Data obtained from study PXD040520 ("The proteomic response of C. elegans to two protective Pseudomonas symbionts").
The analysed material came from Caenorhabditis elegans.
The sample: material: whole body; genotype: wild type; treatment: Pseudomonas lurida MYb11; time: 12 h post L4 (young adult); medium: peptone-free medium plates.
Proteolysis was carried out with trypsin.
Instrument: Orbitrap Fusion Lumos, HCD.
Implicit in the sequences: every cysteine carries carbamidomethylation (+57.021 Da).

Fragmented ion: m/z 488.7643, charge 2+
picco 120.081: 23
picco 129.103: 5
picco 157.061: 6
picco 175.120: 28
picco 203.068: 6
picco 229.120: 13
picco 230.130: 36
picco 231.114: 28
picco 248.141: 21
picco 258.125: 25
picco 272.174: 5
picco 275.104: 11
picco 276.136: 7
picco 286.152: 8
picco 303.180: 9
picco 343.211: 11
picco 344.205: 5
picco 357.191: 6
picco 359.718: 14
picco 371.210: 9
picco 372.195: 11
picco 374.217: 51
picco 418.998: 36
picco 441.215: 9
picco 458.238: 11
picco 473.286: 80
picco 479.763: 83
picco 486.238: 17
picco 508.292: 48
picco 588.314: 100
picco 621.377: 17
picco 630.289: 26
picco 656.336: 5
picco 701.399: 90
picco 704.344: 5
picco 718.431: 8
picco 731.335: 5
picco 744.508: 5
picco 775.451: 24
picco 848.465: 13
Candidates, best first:
* QFLDVAQR (firm, 99%)
Modified residues: none
Formula: C43H69N13O13
Calculated mass: 975.5138 Da
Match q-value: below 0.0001
Precursor neutral mass: 975.514 Da
Stretches of unproven order: none
Marked peaks: 175.120 [y1 +R], 303.180 [y2 +Q], 374.217 [y3 +A], 473.286 [y4 +V], 588.314 [y5 +D], 701.399 [y6 +L], 848.465 [y7 +F], 276.136 [b2 +QF], 286.152 [y2-NH3], 357.191 [y3-NH3], 258.125 [b2-H2O], 371.210 [b3-H2O], 372.195 [b3-NH3], 486.238 [b4-H2O], 248.141 [a2], 479.763 [parent-H2O++], 229.120 [int(LD)], 120.081 [F immonium]